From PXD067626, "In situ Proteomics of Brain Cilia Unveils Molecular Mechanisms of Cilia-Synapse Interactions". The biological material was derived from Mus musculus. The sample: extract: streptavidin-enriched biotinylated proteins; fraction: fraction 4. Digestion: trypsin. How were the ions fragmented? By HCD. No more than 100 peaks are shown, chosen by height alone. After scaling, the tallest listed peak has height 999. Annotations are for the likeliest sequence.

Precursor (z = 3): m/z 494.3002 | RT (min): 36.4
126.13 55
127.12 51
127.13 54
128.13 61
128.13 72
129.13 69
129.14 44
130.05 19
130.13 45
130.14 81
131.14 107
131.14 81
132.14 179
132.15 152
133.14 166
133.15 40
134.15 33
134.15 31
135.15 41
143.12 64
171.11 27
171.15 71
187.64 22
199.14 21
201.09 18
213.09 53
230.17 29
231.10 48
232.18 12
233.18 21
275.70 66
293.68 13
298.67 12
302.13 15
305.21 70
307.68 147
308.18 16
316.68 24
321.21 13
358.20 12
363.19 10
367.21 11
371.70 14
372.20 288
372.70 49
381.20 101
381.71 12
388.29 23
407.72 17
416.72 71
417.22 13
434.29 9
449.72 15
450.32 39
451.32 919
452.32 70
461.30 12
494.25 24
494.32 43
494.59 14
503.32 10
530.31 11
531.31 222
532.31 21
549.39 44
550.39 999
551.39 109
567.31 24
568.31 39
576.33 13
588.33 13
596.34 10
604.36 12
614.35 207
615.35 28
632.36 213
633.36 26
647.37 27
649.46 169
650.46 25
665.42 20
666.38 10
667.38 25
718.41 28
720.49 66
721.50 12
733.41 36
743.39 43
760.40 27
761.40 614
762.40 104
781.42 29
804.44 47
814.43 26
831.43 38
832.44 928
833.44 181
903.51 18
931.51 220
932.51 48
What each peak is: 451.32 = y1, 550.39 = y2, 275.70 = y2^2, 649.46 = y3, 720.49 = y4, 531.31 = b2, 632.36 = b3, 761.40 = b4, 832.44 = b5, 931.51 = b6, 434.29 = y1-NH3, 614.35 = b3-H2O, 743.39 = b4-H2O, 814.43 = b5-H2O, 503.32 = a2, 604.36 = a3, 733.41 = a4, 804.44 = a5, 903.51 = a6, 143.12 = int(AV-CO), 171.11 = int(AV), 171.15 = int(VV-CO), 199.14 = int(VV), 201.09 = int(EA), 213.09 = int(ET-H2O), 231.10 = int(ET), 302.13 = int(TEA), 305.21 = whole tag, 126.13 = tag reporter, 127.12 = tag reporter, 127.13 = tag reporter, 128.13 = tag reporter, 128.13 = tag reporter, 129.13 = tag reporter, 129.14 = tag reporter, 130.13 = tag reporter, 130.14 = tag reporter, 131.14 = tag reporter, 131.14 = tag reporter, 132.14 = tag reporter, 132.15 = tag reporter, 133.14 = tag reporter, 133.15 = tag reporter, 134.15 = tag reporter, 134.15 = tag reporter, 135.15 = tag reporter, 452.32 = y1 13C, 532.31 = b2 13C, 551.39 = y2 13C, 615.35 = b3-H2O 13C, 633.36 = b3 13C, 650.46 = y3 13C, 721.50 = y4 13C, 762.40 = b4 13C, 833.44 = b5 13C, 932.51 = b6 13C
Best match: (tmtpro)-PETEAVVK(tmtpro)
Certainty: almost certain, 99%
Modified residues: a TMTpro tag on the N-terminus and a TMTpro tag on K8; Calculated monoisotopic mass: 1479.8794 Da; Error: -0.4 ppm; Matched intensity: 83%; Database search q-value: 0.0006